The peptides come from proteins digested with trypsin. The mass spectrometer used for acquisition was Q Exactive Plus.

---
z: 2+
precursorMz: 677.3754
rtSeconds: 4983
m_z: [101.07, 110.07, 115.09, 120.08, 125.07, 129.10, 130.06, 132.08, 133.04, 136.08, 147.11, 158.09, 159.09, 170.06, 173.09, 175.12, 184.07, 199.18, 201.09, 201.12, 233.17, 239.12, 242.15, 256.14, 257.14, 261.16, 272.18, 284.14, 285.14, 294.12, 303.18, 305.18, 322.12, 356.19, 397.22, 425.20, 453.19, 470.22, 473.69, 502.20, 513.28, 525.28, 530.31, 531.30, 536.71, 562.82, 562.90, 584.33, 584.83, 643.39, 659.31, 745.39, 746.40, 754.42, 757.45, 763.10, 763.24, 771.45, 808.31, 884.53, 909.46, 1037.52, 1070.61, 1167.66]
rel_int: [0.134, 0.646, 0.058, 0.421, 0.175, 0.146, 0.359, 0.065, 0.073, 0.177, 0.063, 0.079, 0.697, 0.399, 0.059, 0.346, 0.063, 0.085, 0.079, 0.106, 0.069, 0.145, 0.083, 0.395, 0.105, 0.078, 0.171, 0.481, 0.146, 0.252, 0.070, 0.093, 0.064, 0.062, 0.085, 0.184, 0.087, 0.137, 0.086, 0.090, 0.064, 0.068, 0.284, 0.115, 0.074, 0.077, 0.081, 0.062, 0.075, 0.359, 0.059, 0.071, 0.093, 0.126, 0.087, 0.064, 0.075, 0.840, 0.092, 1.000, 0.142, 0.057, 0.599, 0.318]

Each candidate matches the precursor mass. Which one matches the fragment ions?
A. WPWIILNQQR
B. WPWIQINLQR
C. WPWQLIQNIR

Which one? B, WPWIQINLQR. Match counts for b and y ions: 9 for A, 11 for B and 9 for C.

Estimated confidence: 99%
Peak assignments: 175.12 = y(1)+ +R, 303.18 = y(2)+ +Q, 530.31 = y(4)+ +NL, 643.39 = y(5)+ +I, 771.45 = y(6)+ +Q, 884.53 = y(7)+ +I, 1070.61 = y(8)+ +W, 1167.66 = y(9)+ +P, 584.33 = y(9)++, 284.14 = b(2)+ +WP, 470.22 = b(3)+ +W, 158.09 = y(1)-NH3+, 513.28 = y(4)-NH3+, 754.42 = y(6)-NH3+, 256.14 = a(2)+, 242.15 = internal IQ, 356.19 = internal QIN, 397.22 = internal PWI, 525.28 = internal PWIQ, 101.07 = imm Q, 159.09 = imm W, 584.83 = y(9)++ isotope